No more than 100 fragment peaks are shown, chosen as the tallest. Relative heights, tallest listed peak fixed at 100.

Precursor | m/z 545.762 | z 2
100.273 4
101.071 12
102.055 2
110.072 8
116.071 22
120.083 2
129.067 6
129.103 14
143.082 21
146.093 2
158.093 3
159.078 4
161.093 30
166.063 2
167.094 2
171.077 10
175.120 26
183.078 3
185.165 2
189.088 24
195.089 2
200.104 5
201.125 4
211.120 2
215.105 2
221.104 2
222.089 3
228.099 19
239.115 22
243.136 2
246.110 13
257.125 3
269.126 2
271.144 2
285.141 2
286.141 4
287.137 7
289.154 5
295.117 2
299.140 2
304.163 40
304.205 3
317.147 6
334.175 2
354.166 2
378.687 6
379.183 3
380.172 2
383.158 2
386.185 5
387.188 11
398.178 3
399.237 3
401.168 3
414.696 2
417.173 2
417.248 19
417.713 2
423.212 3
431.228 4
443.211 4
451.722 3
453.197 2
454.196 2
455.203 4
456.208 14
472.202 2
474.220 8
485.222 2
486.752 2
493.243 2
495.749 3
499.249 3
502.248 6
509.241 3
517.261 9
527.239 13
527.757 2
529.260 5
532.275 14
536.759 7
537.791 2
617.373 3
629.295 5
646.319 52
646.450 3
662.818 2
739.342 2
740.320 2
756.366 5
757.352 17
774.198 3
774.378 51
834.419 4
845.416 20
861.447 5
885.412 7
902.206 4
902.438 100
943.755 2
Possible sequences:
1. STGAQNDLER | 0.99
PTMs: none | Formula: C42H71N15O19 | Stretches of unproven order: none
Matched peaks: y8 902.44; y5 646.32; y6 774.38; y2 304.16; a2 161.09; y1 175.12; b2 189.09; y7 845.42; b3-H2O 228.10; y3 417.25; y6-NH3 757.35; y4 532.28; b3 246.11; immonium Q 101.07; b2-H2O 171.08; y8-NH3 885.41; precursor-H2O++ 536.76; y2-NH3 287.14; y6-H2O++ 378.69; y9++ 502.25; internal GA 129.07; b4 317.15; y6-H2O 756.37; a4 289.15; internal AQ 200.10; y5-NH3 629.30; internal TG 159.08; y8-NH3++ 443.21; y6-NH3++ 379.18; y1-NH3 158.09; internal GAQ 257.13; y7++ 423.21; y8++ 451.72; y3-H2O 399.24; b4-H2O 299.14; y7-NH3++ 414.70; y9-H2O++ 493.24; internal LE 243.14; immonium E 102.06

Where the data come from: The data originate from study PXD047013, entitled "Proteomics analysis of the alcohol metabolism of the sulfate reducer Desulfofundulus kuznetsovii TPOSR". The material is from Desulfofundulus sp. TPOSR. Recorded for this sample: strain: TPOSR (DSM 110707); genome: GCF_011393055.1; material: cells; time: mid-exponential phase. Protein cleavage by trypsin. Instrument: Orbitrap Exploris 480; fragmentation: HCD.